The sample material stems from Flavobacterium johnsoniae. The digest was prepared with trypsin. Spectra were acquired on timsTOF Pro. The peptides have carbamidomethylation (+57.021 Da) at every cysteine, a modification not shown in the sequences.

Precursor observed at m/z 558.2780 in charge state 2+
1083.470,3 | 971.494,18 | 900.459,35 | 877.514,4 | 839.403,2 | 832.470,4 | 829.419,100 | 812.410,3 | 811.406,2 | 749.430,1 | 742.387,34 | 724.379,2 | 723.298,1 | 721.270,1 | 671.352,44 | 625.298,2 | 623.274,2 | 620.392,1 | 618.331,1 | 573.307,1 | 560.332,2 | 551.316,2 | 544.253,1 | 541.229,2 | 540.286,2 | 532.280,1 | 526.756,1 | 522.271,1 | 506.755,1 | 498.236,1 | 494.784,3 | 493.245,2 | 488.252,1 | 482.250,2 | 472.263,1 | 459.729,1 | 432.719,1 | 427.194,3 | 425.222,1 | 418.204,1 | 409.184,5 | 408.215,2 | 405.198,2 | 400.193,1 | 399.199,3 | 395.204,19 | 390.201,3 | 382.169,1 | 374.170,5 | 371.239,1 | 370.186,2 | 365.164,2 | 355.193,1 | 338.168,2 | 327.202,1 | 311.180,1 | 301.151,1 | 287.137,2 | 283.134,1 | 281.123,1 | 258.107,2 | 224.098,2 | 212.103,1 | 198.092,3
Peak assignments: 395.20 is y3 +GYR, 671.35 is y5 +LY, 742.39 is y6 +A, 829.42 is y7 +S, 900.46 is y8 +A, 971.49 is y9 +A, 287.14 is b4, 374.17 is b5 +S, 811.41 is y7-H2O, 427.19 is b6-H2O, 540.29 is b7-H2O, 301.15 is internal AASA
What it could be: {"GSAASALYGYR": "99%"}
Modifications: none | Precursor mass error: +0.6 ppm | Intensity explained: 74% | Order not fixed by the main ion series: G1-S2, L7-Y8, G9-R11